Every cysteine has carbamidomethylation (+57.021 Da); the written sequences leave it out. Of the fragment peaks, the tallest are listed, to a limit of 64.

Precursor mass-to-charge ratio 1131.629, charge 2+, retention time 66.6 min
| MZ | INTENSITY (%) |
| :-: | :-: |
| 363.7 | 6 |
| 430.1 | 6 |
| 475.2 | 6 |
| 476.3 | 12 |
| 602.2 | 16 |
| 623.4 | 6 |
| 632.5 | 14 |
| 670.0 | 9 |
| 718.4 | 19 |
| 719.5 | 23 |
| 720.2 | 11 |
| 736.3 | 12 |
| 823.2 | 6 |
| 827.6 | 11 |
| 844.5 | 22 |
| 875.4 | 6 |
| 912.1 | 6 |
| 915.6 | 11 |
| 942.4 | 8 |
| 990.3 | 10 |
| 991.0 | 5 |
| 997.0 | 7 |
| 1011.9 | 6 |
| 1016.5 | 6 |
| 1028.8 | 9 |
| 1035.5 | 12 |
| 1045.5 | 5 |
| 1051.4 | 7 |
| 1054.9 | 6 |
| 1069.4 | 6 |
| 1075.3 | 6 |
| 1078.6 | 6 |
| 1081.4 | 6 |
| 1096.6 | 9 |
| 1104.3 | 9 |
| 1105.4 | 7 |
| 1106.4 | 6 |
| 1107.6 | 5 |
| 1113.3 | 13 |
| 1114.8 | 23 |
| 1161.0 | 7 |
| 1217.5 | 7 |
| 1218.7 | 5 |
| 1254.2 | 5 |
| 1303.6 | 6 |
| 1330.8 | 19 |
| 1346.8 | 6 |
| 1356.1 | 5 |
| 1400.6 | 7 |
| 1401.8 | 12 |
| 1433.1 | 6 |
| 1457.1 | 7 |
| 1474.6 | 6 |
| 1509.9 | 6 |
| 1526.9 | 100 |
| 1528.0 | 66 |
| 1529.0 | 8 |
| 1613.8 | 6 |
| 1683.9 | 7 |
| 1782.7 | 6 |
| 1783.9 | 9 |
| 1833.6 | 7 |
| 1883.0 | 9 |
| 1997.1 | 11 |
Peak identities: 475.2 b4-H2O; 476.3 b4-NH3; 632.5 y6; 718.4 b7-H2O; 719.5 b7-NH3; 736.3 b7; 844.5 y8; 942.4 y9-NH3 or y19^2+; 990.3 y20-H2O^2+; 1016.5 y10; 1045.5 b10; 1217.5 y12; 1303.6 b13; 1330.8 y13; 1400.6 b14-H2O; 1401.8 b14-NH3; 1509.9 y15-NH3; 1526.9 y15; 1528.0 y15 isotope; 1613.8 b16-NH3; 1783.9 b18-NH3; 1883.0 y19; 1997.1 y20
Top candidate: QHNISGVPVLSNGDLVGIVTSR (prob. 90%)
PTMs: none
Chemical formula: C97H164N30O32
Calculated mass: 2261.2128 Da
Share of listed intensity explained: 56%
Bonds covered: 9 of 21
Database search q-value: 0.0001
Observed mass: 2261.243 Da

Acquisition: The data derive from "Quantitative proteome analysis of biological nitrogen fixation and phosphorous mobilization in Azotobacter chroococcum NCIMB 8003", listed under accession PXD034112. Sample conditions: organism: Azotobacter chroococcum; strain: NCIMB 8003; material: cells. Cleavage enzyme: trypsin. Acquisition details: instrument Orbitrap Fusion, fragmentation CID. The fragment scans are low resolution (about ±0.5 m/z).